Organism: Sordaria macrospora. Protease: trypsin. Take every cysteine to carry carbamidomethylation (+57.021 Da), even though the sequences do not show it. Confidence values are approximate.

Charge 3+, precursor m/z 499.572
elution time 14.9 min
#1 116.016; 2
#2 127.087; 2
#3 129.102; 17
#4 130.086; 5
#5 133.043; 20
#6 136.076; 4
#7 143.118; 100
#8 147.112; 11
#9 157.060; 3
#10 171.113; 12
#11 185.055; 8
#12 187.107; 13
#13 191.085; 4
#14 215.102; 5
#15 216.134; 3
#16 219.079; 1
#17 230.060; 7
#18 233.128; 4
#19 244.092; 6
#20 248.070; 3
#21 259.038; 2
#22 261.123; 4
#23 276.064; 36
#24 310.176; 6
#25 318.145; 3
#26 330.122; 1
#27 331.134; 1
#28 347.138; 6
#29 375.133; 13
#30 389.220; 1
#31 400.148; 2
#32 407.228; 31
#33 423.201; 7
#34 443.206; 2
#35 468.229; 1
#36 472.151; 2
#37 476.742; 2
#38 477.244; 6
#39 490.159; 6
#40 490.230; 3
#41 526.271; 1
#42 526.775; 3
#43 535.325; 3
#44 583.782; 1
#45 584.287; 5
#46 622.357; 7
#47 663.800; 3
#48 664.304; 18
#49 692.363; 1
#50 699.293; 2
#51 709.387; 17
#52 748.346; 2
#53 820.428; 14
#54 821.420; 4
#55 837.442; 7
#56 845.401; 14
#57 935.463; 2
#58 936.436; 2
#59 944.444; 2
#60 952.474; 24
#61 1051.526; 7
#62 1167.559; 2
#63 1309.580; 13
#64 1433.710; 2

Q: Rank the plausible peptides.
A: GICDVDQSSKPYK
Confidence in the match: 99%

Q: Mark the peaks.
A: 129.102 y1-H2O, 130.086 y1-NH3, 133.043 immonium C(cam), 136.076 immonium Y, 143.118 a2, 147.112 y1, 171.113 b2, 187.107 int(DV-CO), 215.102 int(DV), 216.134 int(SK), 233.128 int(PY-CO), 244.092 int(DQ), 248.070 int(CD-CO), 261.123 int(PY), 276.064 int(CD), 310.176 y2, 375.133 int(CDV), 389.220 y3-H2O, 407.228 y3, 468.229 y8-NH3++, 476.742 y8++, 490.159 int(CDVD), 526.271 y9++, 535.325 y4, 583.782 y10++, 622.357 y5, 663.800 y11++, 692.363 y6-NH3, 709.387 y6, 820.428 y7-NH3, 837.442 y7, 935.463 y8-NH3, 952.474 y8, 1051.526 y9, 1309.580 y11-NH3

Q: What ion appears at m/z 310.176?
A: Identity of m/z 310.176: y2 - the last 2 residues (YK), charge 1+.

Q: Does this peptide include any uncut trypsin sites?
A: There are none.

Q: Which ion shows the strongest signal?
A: That's a2 at m/z 143.118, in other words the first 2 residues (GI), charge 1+, minus CO.